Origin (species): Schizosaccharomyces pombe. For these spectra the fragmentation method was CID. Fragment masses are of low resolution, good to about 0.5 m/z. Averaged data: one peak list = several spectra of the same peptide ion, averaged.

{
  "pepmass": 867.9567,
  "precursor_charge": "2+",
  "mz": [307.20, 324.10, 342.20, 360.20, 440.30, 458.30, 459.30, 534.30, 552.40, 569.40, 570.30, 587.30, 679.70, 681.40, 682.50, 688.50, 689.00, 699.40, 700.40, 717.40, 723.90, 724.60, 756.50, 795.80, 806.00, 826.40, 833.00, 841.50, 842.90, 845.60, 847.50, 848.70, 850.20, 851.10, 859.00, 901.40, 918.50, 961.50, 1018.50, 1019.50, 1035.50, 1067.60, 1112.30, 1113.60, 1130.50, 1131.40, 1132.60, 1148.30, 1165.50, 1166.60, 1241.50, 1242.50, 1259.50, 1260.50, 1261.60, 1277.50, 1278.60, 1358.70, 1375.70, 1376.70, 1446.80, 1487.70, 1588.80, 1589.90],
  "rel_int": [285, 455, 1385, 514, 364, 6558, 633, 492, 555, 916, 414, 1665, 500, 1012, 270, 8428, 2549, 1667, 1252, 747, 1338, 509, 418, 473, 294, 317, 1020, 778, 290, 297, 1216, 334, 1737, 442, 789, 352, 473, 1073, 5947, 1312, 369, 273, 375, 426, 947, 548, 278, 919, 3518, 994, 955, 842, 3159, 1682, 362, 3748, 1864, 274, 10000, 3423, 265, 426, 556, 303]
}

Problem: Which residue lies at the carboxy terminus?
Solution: Lysine [K].

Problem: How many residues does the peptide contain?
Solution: The peptide has 17 residues.

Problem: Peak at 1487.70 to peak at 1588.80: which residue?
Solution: Between the peaks lies a gap of 101.10, matching threonine (T), for which the residue mass is 101.05.

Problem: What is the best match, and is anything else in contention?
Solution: GSGSAPLFGNFLEPLTK, 99%

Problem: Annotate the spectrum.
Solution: 458.30 [y4] | 587.30 [y5] | 700.40 [y6] | 847.50 [y7] | 961.50 [y8] | 1018.50 [y9] | 1165.50 [y10] | 1375.70 [y12] | 688.50 [y12 2+] | 1446.80 [y13] | 723.90 [y13 2+] | 795.80 [y15 2+] | 360.20 [b5] | 717.40 [b8] | 1035.50 [b11] | 1277.50 [b13] | 1487.70 [b15] | 1588.80 [b16] | 440.30 [y4-H2O] | 1358.70 [y12-NH3] | 342.20 [b5-H2O] | 699.40 [b8-H2O] | 1130.50 [b12-H2O] | 1259.50 [b13-H2O] | 859.00 [p-H2O 2+] | 459.30 [y4 isotope] | 1019.50 [y9 isotope] | 1131.40 [b12-H2O isotope] | 1166.60 [y10 isotope] | 1376.70 [y12 isotope] | 1589.90 [b16 isotope]

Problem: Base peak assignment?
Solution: That's y12 at m/z 1375.70, in other words the last 12 residues (PLFGNFLEPLTK), charge 1+.

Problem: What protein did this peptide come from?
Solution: Ceramide very long chain fatty acid hydroxylase scs7 (scs7, O13846), residues 139 to 155.

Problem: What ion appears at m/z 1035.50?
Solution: Peak at m/z 1035.50, assigned b11: the first 11 residues (GSGSAPLFGNF), charge 1+.

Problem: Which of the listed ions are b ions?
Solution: b5, b8, b11, b13, b15 and b16.